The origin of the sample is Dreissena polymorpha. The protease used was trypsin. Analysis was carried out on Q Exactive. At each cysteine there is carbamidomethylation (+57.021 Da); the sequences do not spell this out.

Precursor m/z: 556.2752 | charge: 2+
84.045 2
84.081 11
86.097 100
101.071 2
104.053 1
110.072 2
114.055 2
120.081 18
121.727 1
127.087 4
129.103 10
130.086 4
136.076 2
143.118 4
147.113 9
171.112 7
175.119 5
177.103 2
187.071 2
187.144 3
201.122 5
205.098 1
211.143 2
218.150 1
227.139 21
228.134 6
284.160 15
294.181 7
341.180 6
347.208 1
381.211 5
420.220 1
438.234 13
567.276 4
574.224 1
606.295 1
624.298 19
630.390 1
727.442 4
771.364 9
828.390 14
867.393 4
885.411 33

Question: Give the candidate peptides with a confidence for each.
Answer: [+42.0106]-ALGGFGEGSFK, high

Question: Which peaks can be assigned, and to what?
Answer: {"y(1) +K": 147.11, "y(2) +F": 294.18, "y(3) +S": 381.21, "y(4) +G": 438.23, "y(5) +E": 567.28, "y(6) +G": 624.30, "y(7) +F": 771.36, "y(8) +G": 828.39, "y(9) +G": 885.41, "b(1) +[+42.0106]-A": 114.06, "b(2) +L": 227.14, "b(3) +G": 284.16, "b(4) +G": 341.18, "y(1)-H2O": 129.10, "y(1)-NH3": 130.09, "y(4)-H2O": 420.22, "y(9)-H2O": 867.39, "int. LG-CO": 143.12, "int. LG": 171.11, "int. GF-CO": 177.10, "int. GE": 187.07, "int. GF": 205.10, "int. LGG": 228.13, "E-H2O immonium": 84.05, "K-NH3 immonium": 84.08, "L/I immonium": 86.10, "F immonium": 120.08}